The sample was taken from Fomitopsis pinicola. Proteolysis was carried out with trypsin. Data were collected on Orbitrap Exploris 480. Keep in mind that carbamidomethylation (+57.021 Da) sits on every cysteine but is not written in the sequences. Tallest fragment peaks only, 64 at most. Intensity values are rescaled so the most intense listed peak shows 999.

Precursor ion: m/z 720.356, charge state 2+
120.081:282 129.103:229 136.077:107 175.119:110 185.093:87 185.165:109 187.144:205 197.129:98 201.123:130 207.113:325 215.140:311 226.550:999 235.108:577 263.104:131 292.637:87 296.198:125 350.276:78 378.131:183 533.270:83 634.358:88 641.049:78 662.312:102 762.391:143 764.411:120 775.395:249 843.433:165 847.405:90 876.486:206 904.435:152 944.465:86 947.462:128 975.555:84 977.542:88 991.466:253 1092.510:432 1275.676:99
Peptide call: SFLTSELEAAESR - 99%
Calculated monoisotopic mass: 1438.6940 Da; Share of listed intensity explained: 38%; Backbone bonds with an ion: 8 of 12; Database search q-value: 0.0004; Protein match: Transketolase-like pyrimidine-binding domain-containing protein (FOMPIDRAFT_1029469, S8EC30); Precursor neutral mass: 1438.697 Da
Annotation: b2 235.108; y10 1092.510; a2 207.113; F immonium 120.081; y9 991.466; y7 775.395; y8 904.435; y1 175.119; y6 662.312; y5 533.270